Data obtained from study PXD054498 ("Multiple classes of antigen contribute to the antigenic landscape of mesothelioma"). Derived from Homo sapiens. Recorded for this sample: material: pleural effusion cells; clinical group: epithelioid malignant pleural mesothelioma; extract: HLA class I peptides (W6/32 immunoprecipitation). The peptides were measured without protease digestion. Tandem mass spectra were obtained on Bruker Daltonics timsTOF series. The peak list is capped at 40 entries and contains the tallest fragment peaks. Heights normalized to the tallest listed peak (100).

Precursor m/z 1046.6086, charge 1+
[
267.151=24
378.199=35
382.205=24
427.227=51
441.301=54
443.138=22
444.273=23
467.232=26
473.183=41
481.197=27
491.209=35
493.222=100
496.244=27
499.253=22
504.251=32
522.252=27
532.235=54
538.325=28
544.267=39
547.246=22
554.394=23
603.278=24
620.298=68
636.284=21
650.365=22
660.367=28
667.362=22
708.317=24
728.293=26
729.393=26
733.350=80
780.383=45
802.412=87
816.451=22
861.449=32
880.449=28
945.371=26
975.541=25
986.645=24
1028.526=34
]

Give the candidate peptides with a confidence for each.
1. TYLDIPLVI - 0.99

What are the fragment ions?
441.301 -> y4 | 554.394 -> y5 | 378.199 -> b3 | 493.222 -> b4 | 816.451 -> b7

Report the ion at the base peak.
For m/z 493.222, the assignment is b4: the first 4 residues (TYLD), charge 1+.

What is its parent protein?
Ubiquitin carboxyl-terminal hydrolase 47 (USP47, Q96K76), residues 323 to 331.